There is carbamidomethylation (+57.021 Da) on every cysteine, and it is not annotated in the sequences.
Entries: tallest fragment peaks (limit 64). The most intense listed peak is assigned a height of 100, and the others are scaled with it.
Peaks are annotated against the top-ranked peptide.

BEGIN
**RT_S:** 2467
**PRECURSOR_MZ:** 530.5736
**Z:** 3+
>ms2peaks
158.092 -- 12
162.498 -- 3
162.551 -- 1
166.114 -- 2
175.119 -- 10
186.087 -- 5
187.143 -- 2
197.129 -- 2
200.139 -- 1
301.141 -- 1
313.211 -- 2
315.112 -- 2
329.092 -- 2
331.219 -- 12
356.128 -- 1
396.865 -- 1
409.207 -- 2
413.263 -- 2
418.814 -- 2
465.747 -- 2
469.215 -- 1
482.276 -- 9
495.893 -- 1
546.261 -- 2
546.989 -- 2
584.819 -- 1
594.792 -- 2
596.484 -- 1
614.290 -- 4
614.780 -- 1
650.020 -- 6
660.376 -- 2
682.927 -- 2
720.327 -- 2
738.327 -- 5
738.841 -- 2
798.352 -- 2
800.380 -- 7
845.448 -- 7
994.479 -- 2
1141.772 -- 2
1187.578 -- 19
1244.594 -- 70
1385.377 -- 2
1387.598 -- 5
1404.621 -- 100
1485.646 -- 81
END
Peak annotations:
ion	m/z
y_1+ +R	175.119
y_2+ +R	331.219
y_2++	166.114
y_6++	409.207
y_7++ +I	465.747
y_9+ +PC	1187.578
y_10+ +G	1244.594
y_11+ +C	1404.621
y_12++ +A	738.327
b_2+ +NA	186.087
y_2-H2O+	313.211
y_6-NH3+	800.380
y_10-NH3++	614.290
y_11-NH3+	1387.598
b_3-NH3+	329.092
a_2+	158.092
CGP internal	315.112
Candidates, best first:
1. NACGPCIGQWDRR - 0.99
Modifications: only the fixed ones | Chemical formula: C64H100N24O20S2 | Monoisotopic mass: 1588.6987 Da | Error: +0.2 ppm | Share of listed intensity explained: 64% | Bonds covered: 8 of 12 | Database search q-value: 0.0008 | Precursor neutral mass: 1588.699 Da | Peptide ends: one end was not made by the enzyme

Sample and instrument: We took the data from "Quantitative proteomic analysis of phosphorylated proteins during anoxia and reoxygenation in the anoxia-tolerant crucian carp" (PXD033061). Derived from Carassius carassius. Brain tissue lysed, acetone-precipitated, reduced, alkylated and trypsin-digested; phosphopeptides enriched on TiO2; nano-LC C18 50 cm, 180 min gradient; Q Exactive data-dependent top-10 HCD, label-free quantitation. The digestion used trypsin. Note that the instrument was Q Exactive.